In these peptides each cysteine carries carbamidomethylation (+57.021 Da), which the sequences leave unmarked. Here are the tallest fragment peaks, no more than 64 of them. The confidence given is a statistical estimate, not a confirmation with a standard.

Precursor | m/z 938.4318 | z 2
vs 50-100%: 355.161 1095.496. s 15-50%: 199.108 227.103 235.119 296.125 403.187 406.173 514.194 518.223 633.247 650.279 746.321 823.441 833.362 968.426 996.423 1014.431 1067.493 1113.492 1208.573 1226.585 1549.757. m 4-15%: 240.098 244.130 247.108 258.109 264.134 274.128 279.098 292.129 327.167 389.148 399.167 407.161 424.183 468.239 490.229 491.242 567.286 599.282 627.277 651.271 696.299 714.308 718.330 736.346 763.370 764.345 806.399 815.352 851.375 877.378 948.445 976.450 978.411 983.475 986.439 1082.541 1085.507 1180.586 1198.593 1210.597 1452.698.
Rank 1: HPWDDISYVLPEQYN
Conf.: high
Other contenders: none found
Elemental formula: C87H118N20O27; Monoisotopic mass: 1874.8475 Da; Explained intensity: 73%; From protein: ATP citrate synthase (g.24361, A0A1B6FS52); Residues: 448-462; Measured neutral mass: 1874.849 Da
Peak annotations: 199.108 -> internal PE-CO; 227.103 -> internal PE; 235.119 -> b2; 240.098 -> internal EQ-H2O; 258.109 -> internal EQ; 264.134 -> internal QY-CO; 279.098 -> y2-NH3; 292.129 -> internal QY; 296.125 -> y2; 355.161 -> internal PEQ; 399.167 -> internal PWD; 403.187 -> b3-H2O; 406.173 -> y3-H2O; 407.161 -> y3-NH3; 424.183 -> y3; 514.194 -> internal PWDD; 518.223 -> b4-H2O; 627.277 -> internal PWDDI; 633.247 -> b5-H2O; 650.279 -> y5; 714.308 -> internal PWDDIS; 736.346 -> a6; 746.321 -> b6-H2O; 763.370 -> y6; 764.345 -> b6; 833.362 -> b7-H2O; 851.375 -> b7; 986.439 -> a8; 996.423 -> b8-H2O; 1014.431 -> b8; 1085.507 -> a9; 1095.496 -> b9-H2O; 1113.492 -> b9; 1198.593 -> a10; 1208.573 -> b10-H2O; 1226.585 -> b10; 1452.698 -> b12

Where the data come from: Conditions of this sample: organism: Cuerna striata; material: spermatostyles (pooled from several males); extract: SDS-PAGE gel slice, in-gel tryptic digest; fraction: gel slice 2. The protease used was trypsin. Spectra from Orbitrap Fusion Lumos.